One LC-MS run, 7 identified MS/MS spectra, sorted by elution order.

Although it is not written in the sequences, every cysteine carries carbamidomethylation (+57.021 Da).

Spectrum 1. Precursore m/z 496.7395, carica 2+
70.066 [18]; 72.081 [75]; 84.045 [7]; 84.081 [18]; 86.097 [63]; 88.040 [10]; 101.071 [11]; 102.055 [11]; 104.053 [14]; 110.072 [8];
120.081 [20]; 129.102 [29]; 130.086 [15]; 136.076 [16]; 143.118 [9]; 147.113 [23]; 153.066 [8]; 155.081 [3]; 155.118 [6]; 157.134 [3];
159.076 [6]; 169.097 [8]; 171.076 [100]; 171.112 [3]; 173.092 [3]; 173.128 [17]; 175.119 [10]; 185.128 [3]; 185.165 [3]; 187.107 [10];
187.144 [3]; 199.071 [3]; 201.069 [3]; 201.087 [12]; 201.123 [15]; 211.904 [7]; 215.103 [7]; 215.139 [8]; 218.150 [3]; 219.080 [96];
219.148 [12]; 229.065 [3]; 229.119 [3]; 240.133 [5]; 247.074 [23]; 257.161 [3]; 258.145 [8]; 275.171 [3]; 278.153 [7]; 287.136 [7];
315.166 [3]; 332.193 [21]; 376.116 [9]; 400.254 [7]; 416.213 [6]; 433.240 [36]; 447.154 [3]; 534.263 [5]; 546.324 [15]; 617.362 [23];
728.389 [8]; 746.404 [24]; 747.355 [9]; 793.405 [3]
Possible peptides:
1. DMEAITGQK, secure
Precursor mass error: +0.0 ppm; Bonds covered: 7 of 8; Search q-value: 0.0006
Peak assignments:
70.066 [18] ?; 72.081 [75] ?; 84.045 [7] imm. E-H2O; 84.081 [18] imm. K-NH3; 86.097 [63] imm. L/I; 88.040 [10] a_1+; 101.071 [11] imm. Q; 102.055 [11] imm. E; 104.053 [14] imm. M; 110.072 [8] ?;
120.081 [20] ?; 129.102 [29] y_1-H2O+; 130.086 [15] y_1-NH3+; 136.076 [16] ?; 143.118 [9] ?; 147.113 [23] y_1+; 153.066 [8] ?; 155.081 [3] ?; 155.118 [6] ?; 157.134 [3] internal-AI-CO;
159.076 [6] internal-TG; 169.097 [8] ?; 171.076 [100] ?; 171.112 [3] ?; 173.092 [3] internal-EA-CO; 173.128 [17] ?; 175.119 [10] ?; 185.128 [3] internal-AI; 185.165 [3] ?; 187.107 [10] ?;
187.144 [3] internal-IT-CO; 199.071 [3] ?; 201.069 [3] ?; 201.087 [12] internal-EA; 201.123 [15] ?; 211.904 [7] ?; 215.103 [7] ?; 215.139 [8] internal-IT; 218.150 [3] ?; 219.080 [96] a_2+;
219.148 [12] ?; 229.065 [3] b_2-H2O+; 229.119 [3] ?; 240.133 [5] ?; 247.074 [23] b_2+; 257.161 [3] y_2-H2O+; 258.145 [8] y_2-NH3+; 275.171 [3] y_2+; 278.153 [7] ?; 287.136 [7] internal-TGQ;
315.166 [3] y_3-NH3+; 332.193 [21] y_3+; 376.116 [9] b_3+; 400.254 [7] ?; 416.213 [6] y_4-NH3+; 433.240 [36] y_4+; 447.154 [3] b_4+; 534.263 [5] ?; 546.324 [15] y_5+; 617.362 [23] y_6+;
728.389 [8] y_7-H2O+; 746.404 [24] y_7+; 747.355 [9] ?; 793.405 [3] ?

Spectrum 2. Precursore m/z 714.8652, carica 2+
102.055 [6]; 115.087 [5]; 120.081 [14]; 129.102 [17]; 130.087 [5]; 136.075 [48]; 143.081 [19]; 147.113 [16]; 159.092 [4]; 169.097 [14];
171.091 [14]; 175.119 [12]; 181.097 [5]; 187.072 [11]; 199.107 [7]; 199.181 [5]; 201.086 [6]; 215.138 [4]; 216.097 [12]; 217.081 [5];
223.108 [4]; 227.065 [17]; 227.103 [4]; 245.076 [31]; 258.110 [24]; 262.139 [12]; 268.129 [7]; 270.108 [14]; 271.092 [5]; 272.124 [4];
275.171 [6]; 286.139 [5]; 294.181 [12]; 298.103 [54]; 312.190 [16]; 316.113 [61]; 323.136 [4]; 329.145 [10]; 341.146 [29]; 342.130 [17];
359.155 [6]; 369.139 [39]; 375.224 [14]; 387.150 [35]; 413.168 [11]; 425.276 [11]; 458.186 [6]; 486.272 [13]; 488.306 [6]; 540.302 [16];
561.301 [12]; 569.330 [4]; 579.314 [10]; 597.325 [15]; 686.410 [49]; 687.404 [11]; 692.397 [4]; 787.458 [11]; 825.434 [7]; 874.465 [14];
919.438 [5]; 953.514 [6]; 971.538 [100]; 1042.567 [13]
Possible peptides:
1. EDAAAPSTPTIIDK, secure
Precursor mass error: +1.0 ppm; Bonds covered: 10 of 13; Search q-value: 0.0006
Peak assignments:
102.055 [6] a_1+; 115.087 [5] internal-AA-CO; 120.081 [14] ?; 129.102 [17] y_1-H2O+; 130.087 [5] y_1-NH3+; 136.075 [48] ?; 143.081 [19] internal-AA; 147.113 [16] y_1+; 159.092 [4] ?; 169.097 [14] internal-AP;
171.091 [14] ?; 175.119 [12] ?; 181.097 [5] internal-TP-H2O; 187.072 [11] internal-DA; 199.107 [7] internal-TP; 199.181 [5] ?; 201.086 [6] ?; 215.138 [4] internal-TI; 216.097 [12] ?; 217.081 [5] a_2+;
223.108 [4] ?; 227.065 [17] b_2-H2O+; 227.103 [4] ?; 245.076 [31] b_2+; 258.110 [24] internal-DAA; 262.139 [12] y_2+; 268.129 [7] internal-PST-H2O; 270.108 [14] ?; 271.092 [5] ?; 272.124 [4] ?;
275.171 [6] ?; 286.139 [5] internal-PST; 294.181 [12] internal-PTI-H2O; 298.103 [54] b_3-H2O+; 312.190 [16] internal-PTI; 316.113 [61] b_3+; 323.136 [4] ?; 329.145 [10] internal-DAAA; 341.146 [29] ?; 342.130 [17] ?;
359.155 [6] a_4+; 369.139 [39] b_4-H2O+; 375.224 [14] y_3+; 387.150 [35] b_4+; 413.168 [11] ?; 425.276 [11] internal-PTII; 458.186 [6] b_5+; 486.272 [13] y_9++; 488.306 [6] y_4+; 540.302 [16] internal-PTIID;
561.301 [12] ?; 569.330 [4] ?; 579.314 [10] ?; 597.325 [15] internal-PSTPTI; 686.410 [49] y_6+; 687.404 [11] y_6+ 13C; 692.397 [4] ?; 787.458 [11] y_7+; 825.434 [7] ?; 874.465 [14] ?;
919.438 [5] ?; 953.514 [6] ?; 971.538 [100] y_9+; 1042.567 [13] y_10+

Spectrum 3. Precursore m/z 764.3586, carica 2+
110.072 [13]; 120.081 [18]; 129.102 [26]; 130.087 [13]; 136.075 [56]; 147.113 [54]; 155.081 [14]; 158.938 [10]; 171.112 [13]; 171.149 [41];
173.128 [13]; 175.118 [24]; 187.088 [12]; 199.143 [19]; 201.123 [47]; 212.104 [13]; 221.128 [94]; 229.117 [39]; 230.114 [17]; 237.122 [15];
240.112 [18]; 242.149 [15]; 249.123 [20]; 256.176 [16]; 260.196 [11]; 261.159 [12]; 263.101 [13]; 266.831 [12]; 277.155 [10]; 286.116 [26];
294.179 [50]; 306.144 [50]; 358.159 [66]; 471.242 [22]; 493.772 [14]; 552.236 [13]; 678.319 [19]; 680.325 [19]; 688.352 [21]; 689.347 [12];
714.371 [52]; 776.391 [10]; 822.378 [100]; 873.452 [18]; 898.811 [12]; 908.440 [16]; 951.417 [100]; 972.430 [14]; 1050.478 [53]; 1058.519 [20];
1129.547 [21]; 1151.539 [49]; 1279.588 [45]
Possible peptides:
1. TFGATVEGSPSMSTR, secure
Precursor mass error: -0.6 ppm; Bonds covered: 8 of 14; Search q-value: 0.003
Peak assignments:
110.072 [13] ?; 120.081 [18] imm. F; 129.102 [26] ?; 130.087 [13] ?; 136.075 [56] ?; 147.113 [54] ?; 155.081 [14] ?; 158.938 [10] ?; 171.112 [13] ?; 171.149 [41] ?;
173.128 [13] ?; 175.118 [24] y_1+; 187.088 [12] ?; 199.143 [19] ?; 201.123 [47] ?; 212.104 [13] internal-GAT-H2O; 221.128 [94] a_2+; 229.117 [39] ?; 230.114 [17] internal-GAT; 237.122 [15] ?;
240.112 [18] ?; 242.149 [15] ?; 249.123 [20] b_2+; 256.176 [16] ?; 260.196 [11] ?; 261.159 [12] ?; 263.101 [13] ?; 266.831 [12] ?; 277.155 [10] ?; 286.116 [26] ?;
294.179 [50] ?; 306.144 [50] b_3+; 358.159 [66] ?; 471.242 [22] ?; 493.772 [14] ?; 552.236 [13] ?; 678.319 [19] y_6+; 680.325 [19] ?; 688.352 [21] ?; 689.347 [12] ?;
714.371 [52] ?; 776.391 [10] ?; 822.378 [100] y_8+; 873.452 [18] ?; 898.811 [12] ?; 908.440 [16] ?; 951.417 [100] y_9+; 972.430 [14] ?; 1050.478 [53] y_10+; 1058.519 [20] ?;
1129.547 [21] ?; 1151.539 [49] y_11+; 1279.588 [45] y_13+

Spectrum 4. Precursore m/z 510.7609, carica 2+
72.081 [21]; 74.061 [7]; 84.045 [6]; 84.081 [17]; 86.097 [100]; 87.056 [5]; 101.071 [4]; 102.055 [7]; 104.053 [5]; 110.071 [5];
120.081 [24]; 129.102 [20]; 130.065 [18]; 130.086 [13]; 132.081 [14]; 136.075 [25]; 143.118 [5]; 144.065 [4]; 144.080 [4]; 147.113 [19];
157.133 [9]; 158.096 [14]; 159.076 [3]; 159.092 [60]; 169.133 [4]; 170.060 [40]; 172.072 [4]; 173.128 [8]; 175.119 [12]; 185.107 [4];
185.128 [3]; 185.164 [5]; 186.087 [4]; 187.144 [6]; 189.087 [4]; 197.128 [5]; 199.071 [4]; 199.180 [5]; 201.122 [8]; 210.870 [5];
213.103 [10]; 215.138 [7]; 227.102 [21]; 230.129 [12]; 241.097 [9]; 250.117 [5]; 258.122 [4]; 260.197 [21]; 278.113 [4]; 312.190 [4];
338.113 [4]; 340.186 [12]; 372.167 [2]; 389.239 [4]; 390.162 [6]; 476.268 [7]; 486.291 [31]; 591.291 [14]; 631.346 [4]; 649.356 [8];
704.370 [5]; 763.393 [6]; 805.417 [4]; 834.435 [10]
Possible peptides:
1. WANYPEIK, secure
Precursor mass error: -0.4 ppm; Bonds covered: 7 of 7; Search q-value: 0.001
Peak assignments:
72.081 [21] ?; 74.061 [7] ?; 84.045 [6] imm. E-H2O; 84.081 [17] imm. K-NH3; 86.097 [100] imm. L/I; 87.056 [5] imm. N; 101.071 [4] ?; 102.055 [7] imm. E; 104.053 [5] ?; 110.071 [5] ?;
120.081 [24] ?; 129.102 [20] y_1-H2O+; 130.065 [18] ?; 130.086 [13] y_1-NH3+; 132.081 [14] ?; 136.075 [25] imm. Y; 143.118 [5] ?; 144.065 [4] ?; 144.080 [4] ?; 147.113 [19] y_1+;
157.133 [9] ?; 158.096 [14] ?; 159.076 [3] ?; 159.092 [60] imm. W; 169.133 [4] ?; 170.060 [40] ?; 172.072 [4] ?; 173.128 [8] ?; 175.119 [12] ?; 185.107 [4] ?;
185.128 [3] ?; 185.164 [5] ?; 186.087 [4] internal-AN; 187.144 [6] ?; 189.087 [4] ?; 197.128 [5] ?; 199.071 [4] ?; 199.180 [5] ?; 201.122 [8] ?; 210.870 [5] ?;
213.103 [10] ?; 215.138 [7] ?; 227.102 [21] internal-PE; 230.129 [12] a_2+; 241.097 [9] ?; 250.117 [5] internal-NY-CO; 258.122 [4] b_2+; 260.197 [21] y_2+; 278.113 [4] internal-NY; 312.190 [4] ?;
338.113 [4] ?; 340.186 [12] internal-PEI; 372.167 [2] b_3+; 389.239 [4] y_3+; 390.162 [6] internal-YPE; 476.268 [7] ?; 486.291 [31] y_4+; 591.291 [14] ?; 631.346 [4] y_5-H2O+; 649.356 [8] y_5+;
704.370 [5] ?; 763.393 [6] y_6+; 805.417 [4] ?; 834.435 [10] y_7+

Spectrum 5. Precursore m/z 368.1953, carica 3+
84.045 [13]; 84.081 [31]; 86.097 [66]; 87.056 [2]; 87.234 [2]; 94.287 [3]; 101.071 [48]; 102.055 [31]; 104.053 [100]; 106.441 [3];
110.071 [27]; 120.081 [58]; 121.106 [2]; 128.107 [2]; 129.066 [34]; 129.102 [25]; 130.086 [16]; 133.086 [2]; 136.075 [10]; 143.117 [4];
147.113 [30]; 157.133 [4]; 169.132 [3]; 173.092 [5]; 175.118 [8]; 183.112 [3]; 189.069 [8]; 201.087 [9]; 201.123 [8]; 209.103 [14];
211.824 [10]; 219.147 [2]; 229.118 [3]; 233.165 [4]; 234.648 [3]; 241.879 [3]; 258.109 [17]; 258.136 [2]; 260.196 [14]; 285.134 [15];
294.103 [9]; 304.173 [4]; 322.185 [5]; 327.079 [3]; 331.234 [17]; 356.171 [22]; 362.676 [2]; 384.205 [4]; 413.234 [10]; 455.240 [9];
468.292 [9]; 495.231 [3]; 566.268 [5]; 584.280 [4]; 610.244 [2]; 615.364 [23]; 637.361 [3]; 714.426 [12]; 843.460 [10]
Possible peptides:
1. MGAEVFHALK, secure
Precursor mass error: -0.0 ppm; Bonds covered: 7 of 9; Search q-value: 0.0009
Peak assignments:
84.045 [13] imm. E-H2O; 84.081 [31] imm. K-NH3; 86.097 [66] imm. L/I; 87.056 [2] ?; 87.234 [2] ?; 94.287 [3] ?; 101.071 [48] internal-GA-CO; 102.055 [31] imm. E; 104.053 [100] imm. M; 106.441 [3] ?;
110.071 [27] imm. H; 120.081 [58] imm. F; 121.106 [2] ?; 128.107 [2] ?; 129.066 [34] internal-GA; 129.102 [25] y_1-H2O+; 130.086 [16] y_1-NH3+; 133.086 [2] ?; 136.075 [10] ?; 143.117 [4] ?;
147.113 [30] y_1+; 157.133 [4] ?; 169.132 [3] ?; 173.092 [5] internal-AE-CO; 175.118 [8] ?; 183.112 [3] ?; 189.069 [8] b_2+; 201.087 [9] internal-AE; 201.123 [8] internal-EV-CO; 209.103 [14] internal-HA;
211.824 [10] ?; 219.147 [2] ?; 229.118 [3] internal-EV; 233.165 [4] ?; 234.648 [3] y_4++; 241.879 [3] ?; 258.109 [17] internal-GAE; 258.136 [2] ?; 260.196 [14] y_2+; 285.134 [15] internal-FH;
294.103 [9] ?; 304.173 [4] ?; 322.185 [5] internal-HAL; 327.079 [3] ?; 331.234 [17] y_3+; 356.171 [22] internal-FHA; 362.676 [2] ?; 384.205 [4] internal-VFH; 413.234 [10] y_7-H2O++; 455.240 [9] internal-VFHA;
468.292 [9] y_4+; 495.231 [3] ?; 566.268 [5] ?; 584.280 [4] ?; 610.244 [2] ?; 615.364 [23] y_5+; 637.361 [3] ?; 714.426 [12] y_6+; 843.460 [10] ?

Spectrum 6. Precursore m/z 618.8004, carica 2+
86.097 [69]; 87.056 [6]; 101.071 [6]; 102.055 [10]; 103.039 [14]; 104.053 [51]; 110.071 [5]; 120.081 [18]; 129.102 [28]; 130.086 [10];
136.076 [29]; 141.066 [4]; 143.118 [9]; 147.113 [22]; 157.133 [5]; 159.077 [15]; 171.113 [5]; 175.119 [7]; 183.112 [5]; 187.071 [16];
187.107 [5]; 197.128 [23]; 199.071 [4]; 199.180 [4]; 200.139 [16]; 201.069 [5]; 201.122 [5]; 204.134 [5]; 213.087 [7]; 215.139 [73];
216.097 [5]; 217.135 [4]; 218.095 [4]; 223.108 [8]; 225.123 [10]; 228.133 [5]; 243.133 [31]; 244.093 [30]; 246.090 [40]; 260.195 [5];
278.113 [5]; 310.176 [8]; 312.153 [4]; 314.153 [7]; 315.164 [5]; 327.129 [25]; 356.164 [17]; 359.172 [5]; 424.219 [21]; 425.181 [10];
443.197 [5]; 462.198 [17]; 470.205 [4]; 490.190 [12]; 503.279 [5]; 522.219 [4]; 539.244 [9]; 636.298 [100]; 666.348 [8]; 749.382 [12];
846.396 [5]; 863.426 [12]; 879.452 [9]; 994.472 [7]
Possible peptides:
1. ELMNIPDNYK, secure
Precursor mass error: +0.5 ppm; Bonds covered: 8 of 9; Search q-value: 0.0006
Peak assignments:
86.097 [69] imm. L/I; 87.056 [6] imm. N; 101.071 [6] ?; 102.055 [10] a_1+; 103.039 [14] ?; 104.053 [51] imm. M; 110.071 [5] ?; 120.081 [18] ?; 129.102 [28] y_1-H2O+; 130.086 [10] y_1-NH3+;
136.076 [29] imm. Y; 141.066 [4] ?; 143.118 [9] ?; 147.113 [22] y_1+; 157.133 [5] ?; 159.077 [15] ?; 171.113 [5] ?; 175.119 [7] ?; 183.112 [5] ?; 187.071 [16] ?;
187.107 [5] ?; 197.128 [23] ?; 199.071 [4] ?; 199.180 [4] ?; 200.139 [16] internal-NI-CO; 201.069 [5] ?; 201.122 [5] ?; 204.134 [5] ?; 213.087 [7] internal-PD; 215.139 [73] a_2+;
216.097 [5] ?; 217.135 [4] ?; 218.095 [4] internal-MN-CO; 223.108 [8] ?; 225.123 [10] b_2-H2O+; 228.133 [5] internal-NI; 243.133 [31] b_2+; 244.093 [30] ?; 246.090 [40] internal-MN; 260.195 [5] ?;
278.113 [5] internal-NY; 310.176 [8] y_2+; 312.153 [4] ?; 314.153 [7] ?; 315.164 [5] ?; 327.129 [25] internal-PDN; 356.164 [17] b_3-H2O+; 359.172 [5] internal-LMN; 424.219 [21] y_3+; 425.181 [10] ?;
443.197 [5] ?; 462.198 [17] ?; 470.205 [4] b_4-H2O+; 490.190 [12] internal-PDNY; 503.279 [5] ?; 522.219 [4] y_4-NH3+; 539.244 [9] y_4+; 636.298 [100] y_5+; 666.348 [8] ?; 749.382 [12] y_6+;
846.396 [5] y_7-NH3+; 863.426 [12] y_7+; 879.452 [9] ?; 994.472 [7] y_8+
Probable second peptide in the scan: DAGLNVYDQIK [z=2] - 187.071 -> b_2+, 244.093 -> b_3+, 260.195 -> y_2+, 503.279 -> y_4+, 666.348 -> y_5+, 879.452 -> y_7+

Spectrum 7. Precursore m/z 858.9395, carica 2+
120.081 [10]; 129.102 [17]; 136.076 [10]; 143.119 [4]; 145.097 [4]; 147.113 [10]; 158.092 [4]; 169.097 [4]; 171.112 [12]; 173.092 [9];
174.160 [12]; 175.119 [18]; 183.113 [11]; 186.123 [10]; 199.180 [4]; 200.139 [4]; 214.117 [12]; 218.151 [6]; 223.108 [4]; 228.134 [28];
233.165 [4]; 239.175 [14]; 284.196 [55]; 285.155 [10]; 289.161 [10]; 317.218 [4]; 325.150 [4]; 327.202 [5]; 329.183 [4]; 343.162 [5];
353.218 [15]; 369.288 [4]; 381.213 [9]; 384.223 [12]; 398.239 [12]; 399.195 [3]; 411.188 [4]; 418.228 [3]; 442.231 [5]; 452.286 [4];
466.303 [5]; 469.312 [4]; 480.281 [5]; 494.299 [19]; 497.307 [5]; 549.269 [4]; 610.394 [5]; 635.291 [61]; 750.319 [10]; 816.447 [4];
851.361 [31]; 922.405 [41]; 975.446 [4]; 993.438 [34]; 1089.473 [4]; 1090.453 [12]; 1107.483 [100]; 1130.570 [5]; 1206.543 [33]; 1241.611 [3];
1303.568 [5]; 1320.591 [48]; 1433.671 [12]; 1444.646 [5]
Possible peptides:
1. IGIINVNAATDSCVNR, secure
Precursor mass error: +1.2 ppm; Bonds covered: 12 of 15; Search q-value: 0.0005
Peak assignments:
120.081 [10] ?; 129.102 [17] ?; 136.076 [10] ?; 143.119 [4] a_2+; 145.097 [4] internal-AT-CO; 147.113 [10] ?; 158.092 [4] y_1-NH3+; 169.097 [4] ?; 171.112 [12] b_2+; 173.092 [9] internal-AT;
174.160 [12] ?; 175.119 [18] y_1+; 183.113 [11] ?; 186.123 [10] internal-NV-CO; 199.180 [4] ?; 200.139 [4] internal-IN-CO; 214.117 [12] internal-NV; 218.151 [6] ?; 223.108 [4] ?; 228.134 [28] internal-IN;
233.165 [4] ?; 239.175 [14] ?; 284.196 [55] b_3+; 285.155 [10] internal-VNA; 289.161 [10] y_2+; 317.218 [4] ?; 325.150 [4] ?; 327.202 [5] internal-INV; 329.183 [4] ?; 343.162 [5] ?;
353.218 [15] ?; 369.288 [4] ?; 381.213 [9] ?; 384.223 [12] ?; 398.239 [12] internal-GIIN; 399.195 [3] internal-NVNA; 411.188 [4] ?; 418.228 [3] ?; 442.231 [5] ?; 452.286 [4] ?;
466.303 [5] ?; 469.312 [4] ?; 480.281 [5] ?; 494.299 [19] b_5-NH3+; 497.307 [5] ?; 549.269 [4] ?; 610.394 [5] b_6+; 635.291 [61] y_5+; 750.319 [10] y_6+; 816.447 [4] ?;
851.361 [31] y_7+; 922.405 [41] y_8+; 975.446 [4] ?; 993.438 [34] y_9+; 1089.473 [4] y_10-H2O+; 1090.453 [12] y_10-NH3+; 1107.483 [100] y_10+; 1130.570 [5] ?; 1206.543 [33] y_11+; 1241.611 [3] ?;
1303.568 [5] y_12-NH3+; 1320.591 [48] y_12+; 1433.671 [12] y_13+; 1444.646 [5] ?

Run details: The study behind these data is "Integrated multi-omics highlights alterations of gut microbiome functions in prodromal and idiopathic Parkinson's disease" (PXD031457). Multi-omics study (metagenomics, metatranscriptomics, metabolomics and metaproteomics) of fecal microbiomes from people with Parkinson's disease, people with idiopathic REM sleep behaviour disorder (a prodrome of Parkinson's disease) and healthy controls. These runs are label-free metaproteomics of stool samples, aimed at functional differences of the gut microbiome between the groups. Fecal proteins reduced (DTT), alkylated (iodoacetamide), SP3 bead clean-up, trypsin digestion, two peptide elution fractions; nanoLC on Acclaim PepMap C18 coupled via TriVersa NanoMate to Q Exactive HF, full MS 350-1550 m/z at 120,000 resolution, label-free. For digestion, trypsin was used. Mass spectrometer used: Q Exactive HF.